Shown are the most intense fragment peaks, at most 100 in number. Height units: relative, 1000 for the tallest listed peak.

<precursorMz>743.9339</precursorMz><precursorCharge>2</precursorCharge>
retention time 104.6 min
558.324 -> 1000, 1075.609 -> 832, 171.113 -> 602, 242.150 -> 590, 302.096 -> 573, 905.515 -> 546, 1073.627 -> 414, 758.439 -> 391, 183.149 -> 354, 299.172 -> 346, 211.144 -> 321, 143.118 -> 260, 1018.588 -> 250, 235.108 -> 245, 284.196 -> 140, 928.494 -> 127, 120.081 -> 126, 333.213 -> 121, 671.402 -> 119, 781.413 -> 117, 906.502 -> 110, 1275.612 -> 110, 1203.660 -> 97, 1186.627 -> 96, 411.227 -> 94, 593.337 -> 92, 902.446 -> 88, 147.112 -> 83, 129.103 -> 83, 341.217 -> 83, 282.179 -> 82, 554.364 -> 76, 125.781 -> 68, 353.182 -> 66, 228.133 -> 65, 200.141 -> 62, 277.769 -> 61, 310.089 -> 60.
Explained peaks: 147.112 y1, 333.213 y3, 558.324 y5, 671.402 y6, 758.439 y7, 905.515 y8, 1018.588 y9, 1075.609 y10, 1203.660 y11, 171.113 b2, 284.196 b3, 129.103 y1-H2O, 1186.627 y11-NH3, 593.337 y11-H2O++, 143.118 a2, 183.149 internal-LP-CO, 211.144 internal-LP, 235.108 internal-FS, 242.150 internal-LQ, 299.172 internal-LQG, 341.217 internal-VLQ, 120.081 Imm-F
Top candidate: AVLQGLFSLPQSVK
Reliability: very strong
Modified residues: none | Elemental formula: C69H115N17O19 | Calculated mass: 1485.8555 Da | Error: -1.5 ppm | Bond coverage: 10 of 13 | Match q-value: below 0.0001 | Source protein: DNA repair protein RecN (BSQ49_06800, A0A3Q8CKE1) | Neutral mass: 1485.853 Da | Stretches of unproven order: A1-V2, P10-Q11, S12-V13

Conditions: Sample conditions: organism: Liquorilactobacillus hordei; strain: TMW 1.1822; material: whole culture cells; treatment: none (single culture); time: 10 hour; medium: water kefir medium. Enzymatic digestion was performed using trypsin. Fragment spectra were generated by HCD and measured on Q Exactive HF.